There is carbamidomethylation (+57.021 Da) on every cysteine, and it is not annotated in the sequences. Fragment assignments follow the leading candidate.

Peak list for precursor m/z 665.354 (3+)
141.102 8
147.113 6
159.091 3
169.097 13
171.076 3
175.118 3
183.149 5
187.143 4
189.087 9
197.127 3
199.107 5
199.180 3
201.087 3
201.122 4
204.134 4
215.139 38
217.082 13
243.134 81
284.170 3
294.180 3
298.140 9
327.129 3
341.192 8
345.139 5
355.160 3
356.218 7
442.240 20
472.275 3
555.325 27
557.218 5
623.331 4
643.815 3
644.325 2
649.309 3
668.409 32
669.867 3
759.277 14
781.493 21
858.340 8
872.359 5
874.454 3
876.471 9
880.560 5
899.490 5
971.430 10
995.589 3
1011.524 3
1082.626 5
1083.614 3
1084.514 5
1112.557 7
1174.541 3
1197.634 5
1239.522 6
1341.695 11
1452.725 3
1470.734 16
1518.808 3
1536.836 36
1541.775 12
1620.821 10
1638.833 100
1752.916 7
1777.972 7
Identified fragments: {"147.113": "y1", "284.170": "y2", "341.192": "y3", "442.240": "y4", "555.325": "y5", "668.409": "y6", "781.493": "y7", "880.560": "y8", "995.589": "y9", "1082.626": "y10", "1197.634": "y11", "1341.695": "y13", "1470.734": "y14", "1541.775": "y15", "1638.833": "y16", "243.134": "b2", "356.218": "b3", "1452.725": "y14-H2O", "1620.821": "y16-H2O", "215.139": "a2", "141.102": "int(PA-CO)", "169.097": "int(PA)", "201.087": "int(AE)", "298.140": "int(PAE)", "345.139": "int(AEGS)", "355.160": "int(PAEG)", "557.218": "int(PAEGSD)"}
ID: IELPAEGSDSDVIIITGHK
Assignment confidence: 99%
Close rivals: nothing close
Elemental formula: C87H144N22O31 | Bond coverage: 16 of 18 | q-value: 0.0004 | Organism: Nematostella vectensis | Measured neutral mass: 1993.040 Da | Stretches of unproven order: I1-E2, G7-S8

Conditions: The specimen is from Nematostella vectensis. Enzymatic digestion was performed using trypsin. The data come from Q Exactive. Multiply charged fragments may be listed at their singly charged m/z, since the data were charge-deconvoluted.